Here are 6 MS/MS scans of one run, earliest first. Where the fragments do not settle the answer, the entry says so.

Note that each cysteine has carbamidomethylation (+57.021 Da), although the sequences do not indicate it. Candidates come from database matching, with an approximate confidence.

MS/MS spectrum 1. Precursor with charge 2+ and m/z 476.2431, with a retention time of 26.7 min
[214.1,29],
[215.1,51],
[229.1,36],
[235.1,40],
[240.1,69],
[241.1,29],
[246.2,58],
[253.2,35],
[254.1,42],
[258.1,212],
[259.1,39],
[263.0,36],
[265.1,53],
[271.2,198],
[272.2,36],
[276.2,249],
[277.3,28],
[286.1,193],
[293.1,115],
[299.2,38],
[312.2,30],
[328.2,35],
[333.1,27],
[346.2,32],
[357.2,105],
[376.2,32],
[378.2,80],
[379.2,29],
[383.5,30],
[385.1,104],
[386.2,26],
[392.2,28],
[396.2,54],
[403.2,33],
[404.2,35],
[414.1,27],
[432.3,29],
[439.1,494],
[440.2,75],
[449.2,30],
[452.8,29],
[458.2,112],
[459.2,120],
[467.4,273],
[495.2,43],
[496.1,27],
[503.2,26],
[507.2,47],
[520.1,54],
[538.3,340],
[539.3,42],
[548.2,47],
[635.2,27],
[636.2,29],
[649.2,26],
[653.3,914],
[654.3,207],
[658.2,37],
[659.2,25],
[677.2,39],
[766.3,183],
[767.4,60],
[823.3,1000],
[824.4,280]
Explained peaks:
- y(2) +EK, 276.2
- y(3) +Y, 439.1
- y(4) +V, 538.3
- y(5) +D, 653.3
- y(6) +L, 766.3
- y(7) +G, 823.3
- b(4), 299.2
- b(5) +D, 414.1
- y(2)-H2O, 258.1
- y(5)-H2O, 635.2
- b(5)-H2O, 396.2
- b(6)-H2O, 495.2
- b(7)-H2O, 658.2
- a(4), 271.2
- parent-H2O++, 467.4
- y(3) isotope, 440.2
- y(4) isotope, 539.3
- y(5) isotope, 654.3
- y(6) isotope, 767.4
- y(7) isotope, 824.4
Shortlist:
  GAGLDVYEK (0.95)

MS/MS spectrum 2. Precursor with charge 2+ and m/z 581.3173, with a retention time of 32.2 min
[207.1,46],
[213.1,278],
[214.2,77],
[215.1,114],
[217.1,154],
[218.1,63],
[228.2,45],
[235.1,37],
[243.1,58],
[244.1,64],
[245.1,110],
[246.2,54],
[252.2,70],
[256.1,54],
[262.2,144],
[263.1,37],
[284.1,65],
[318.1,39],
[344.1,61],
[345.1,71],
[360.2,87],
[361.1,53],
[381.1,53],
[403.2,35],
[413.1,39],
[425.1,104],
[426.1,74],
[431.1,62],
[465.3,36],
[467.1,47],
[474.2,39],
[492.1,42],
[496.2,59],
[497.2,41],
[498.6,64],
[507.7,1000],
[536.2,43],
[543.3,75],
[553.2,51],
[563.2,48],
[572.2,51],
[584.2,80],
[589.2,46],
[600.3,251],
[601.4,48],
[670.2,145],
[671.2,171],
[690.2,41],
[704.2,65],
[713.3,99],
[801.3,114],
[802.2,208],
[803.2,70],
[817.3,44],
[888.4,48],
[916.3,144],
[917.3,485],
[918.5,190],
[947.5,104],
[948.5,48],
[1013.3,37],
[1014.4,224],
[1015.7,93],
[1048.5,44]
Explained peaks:
- y(6), 543.3
- y(7) +G, 600.3
- y(8) +I, 713.3
- y(10) +SF, 947.5
- y(11) +T, 1048.5
- b(2) +IT, 215.1
- b(3)-H2O, 284.1
- y(10) isotope, 948.5
Shortlist:
  ITSFIGPNGAGK (0.90)

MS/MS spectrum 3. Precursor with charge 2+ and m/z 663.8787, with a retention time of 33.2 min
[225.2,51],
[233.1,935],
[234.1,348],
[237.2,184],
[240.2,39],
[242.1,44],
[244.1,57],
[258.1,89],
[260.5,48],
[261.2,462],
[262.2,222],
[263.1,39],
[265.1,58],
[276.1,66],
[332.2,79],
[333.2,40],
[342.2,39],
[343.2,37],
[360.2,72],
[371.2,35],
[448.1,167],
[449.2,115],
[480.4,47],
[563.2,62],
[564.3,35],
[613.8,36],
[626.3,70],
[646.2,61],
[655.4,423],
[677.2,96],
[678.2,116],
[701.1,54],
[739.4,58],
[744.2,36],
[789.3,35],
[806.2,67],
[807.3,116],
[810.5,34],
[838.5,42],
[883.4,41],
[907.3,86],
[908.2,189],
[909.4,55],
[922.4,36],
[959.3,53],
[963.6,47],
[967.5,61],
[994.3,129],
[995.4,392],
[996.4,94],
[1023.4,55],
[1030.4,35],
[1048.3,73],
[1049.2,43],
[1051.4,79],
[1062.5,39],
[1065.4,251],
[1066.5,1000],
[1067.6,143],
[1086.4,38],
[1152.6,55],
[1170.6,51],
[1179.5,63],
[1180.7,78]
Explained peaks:
- y(3) +NAR, 360.2
- y(10), 1170.6
- b(5), 626.3
- b(6) +I, 739.4
- b(7) +V, 838.5
- b(8) +E, 967.5
- b(4)-NH3, 480.4
- a(2), 242.1
- a(7), 810.5
Shortlist:
  RLLNEIVENAR (0.90)

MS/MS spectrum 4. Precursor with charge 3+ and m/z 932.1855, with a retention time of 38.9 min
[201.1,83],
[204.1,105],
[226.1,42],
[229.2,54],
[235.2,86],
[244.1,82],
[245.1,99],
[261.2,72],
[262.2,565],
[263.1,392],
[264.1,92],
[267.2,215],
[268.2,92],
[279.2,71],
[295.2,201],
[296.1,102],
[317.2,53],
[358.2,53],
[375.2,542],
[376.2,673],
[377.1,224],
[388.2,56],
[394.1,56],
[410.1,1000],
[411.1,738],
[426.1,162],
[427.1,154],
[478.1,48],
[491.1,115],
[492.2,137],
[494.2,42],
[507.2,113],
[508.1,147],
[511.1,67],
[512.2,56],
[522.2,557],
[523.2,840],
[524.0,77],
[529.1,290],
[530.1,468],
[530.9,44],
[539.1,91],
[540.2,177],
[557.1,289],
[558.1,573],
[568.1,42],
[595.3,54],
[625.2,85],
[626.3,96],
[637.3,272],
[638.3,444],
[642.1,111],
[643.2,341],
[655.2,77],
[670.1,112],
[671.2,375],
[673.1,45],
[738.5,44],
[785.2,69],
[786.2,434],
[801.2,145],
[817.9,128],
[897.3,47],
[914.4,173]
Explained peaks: none made
Shortlist: not identified

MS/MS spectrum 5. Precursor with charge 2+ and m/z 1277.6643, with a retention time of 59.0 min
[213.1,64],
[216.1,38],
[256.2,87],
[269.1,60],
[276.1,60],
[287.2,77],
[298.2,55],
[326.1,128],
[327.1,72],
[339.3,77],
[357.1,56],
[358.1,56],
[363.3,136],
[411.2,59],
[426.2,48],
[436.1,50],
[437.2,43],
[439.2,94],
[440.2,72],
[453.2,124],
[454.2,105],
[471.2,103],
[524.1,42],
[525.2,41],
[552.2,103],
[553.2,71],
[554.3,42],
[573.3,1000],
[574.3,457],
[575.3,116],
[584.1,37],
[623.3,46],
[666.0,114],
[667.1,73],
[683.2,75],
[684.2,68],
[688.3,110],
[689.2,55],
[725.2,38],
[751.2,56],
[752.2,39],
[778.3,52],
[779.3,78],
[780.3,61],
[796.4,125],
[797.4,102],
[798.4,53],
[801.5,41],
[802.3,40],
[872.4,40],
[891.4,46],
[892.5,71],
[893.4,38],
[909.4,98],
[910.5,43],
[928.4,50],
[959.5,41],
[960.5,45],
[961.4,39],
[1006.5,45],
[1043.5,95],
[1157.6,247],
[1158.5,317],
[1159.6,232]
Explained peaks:
- y(2) +TR, 276.1
- y(3) +S, 363.3
- y(5) +PI, 573.3
- y(6) +D, 688.3
- y(7) +L, 801.5
- y(8) +A, 872.4
- y(9) +S, 959.5
- y(11) +PT, 1157.6
- b(3) +ALA, 256.2
- b(4) +T, 357.1
- b(5) +N, 471.2
- b(7) +PD, 683.2
- b(8) +I, 796.4
- b(9) +L, 909.4
- y(10)-NH3, 1043.5
- b(5)-H2O, 453.2
- b(8)-H2O, 778.3
- b(8)-NH3, 779.3
- b(9)-H2O, 891.4
- b(9)-NH3, 892.5
- y(5) isotope, 574.3
- y(6) isotope, 689.2
- b(9)-NH3 isotope, 893.4
- b(9) isotope, 910.5
Shortlist:
  ALATNPDILLMDEPTSALDPISTR (0.99)

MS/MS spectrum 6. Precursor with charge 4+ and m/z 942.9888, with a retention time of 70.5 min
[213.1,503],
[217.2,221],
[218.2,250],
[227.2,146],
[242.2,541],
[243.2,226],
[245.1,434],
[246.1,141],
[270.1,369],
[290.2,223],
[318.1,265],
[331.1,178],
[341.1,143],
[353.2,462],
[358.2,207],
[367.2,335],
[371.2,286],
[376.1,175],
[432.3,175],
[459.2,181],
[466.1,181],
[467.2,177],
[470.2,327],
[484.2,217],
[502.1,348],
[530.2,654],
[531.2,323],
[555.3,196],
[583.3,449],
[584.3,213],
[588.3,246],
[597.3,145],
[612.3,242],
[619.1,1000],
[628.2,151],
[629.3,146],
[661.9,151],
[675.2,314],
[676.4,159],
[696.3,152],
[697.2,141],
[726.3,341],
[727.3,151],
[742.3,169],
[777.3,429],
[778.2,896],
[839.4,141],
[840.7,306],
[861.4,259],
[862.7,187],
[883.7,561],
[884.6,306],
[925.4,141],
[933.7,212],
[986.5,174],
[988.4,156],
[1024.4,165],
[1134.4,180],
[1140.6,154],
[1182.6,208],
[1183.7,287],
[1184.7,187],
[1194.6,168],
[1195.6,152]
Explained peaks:
- y(2) +AK, 218.2
- y(3) +L, 331.1
- y(4) +T, 432.3
- y(6) +GV, 588.3
- y(7) +S, 675.2
- y(8) +W, 861.4
- y(9) +Y, 1024.4
- y(14)++, 777.3
- y(16)++ +PD, 883.7
- y(22)++, 1182.6
- b(3) +AGL, 242.2
- b(4) +V, 341.1
- b(5) +E, 470.2
- b(6) +L, 583.3
- b(11), 1194.6
- a(6), 555.3
- b(6) isotope, 584.3
- y(7) isotope, 676.4
- b(11) isotope, 1195.6
Shortlist:
  AGLVELPQCLLNPGDTILVPDPGYPDYWSGVTLAK (0.99)

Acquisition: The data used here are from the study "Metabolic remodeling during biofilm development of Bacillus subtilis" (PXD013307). The sample material stems from Bacillus subtilis subsp. subtilis NCIB 3610 = ATCC 6051 = DSM 10. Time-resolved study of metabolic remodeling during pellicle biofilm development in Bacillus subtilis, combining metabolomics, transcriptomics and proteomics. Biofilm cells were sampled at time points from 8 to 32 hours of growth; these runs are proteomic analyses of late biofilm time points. Recorded for this sample: strain: NCIB 3610; material: pellicle biofilm cells; time: 32 h. Enzyme: trypsin. Fragmented using HCD. Fragment tolerance: 0.5 m/z.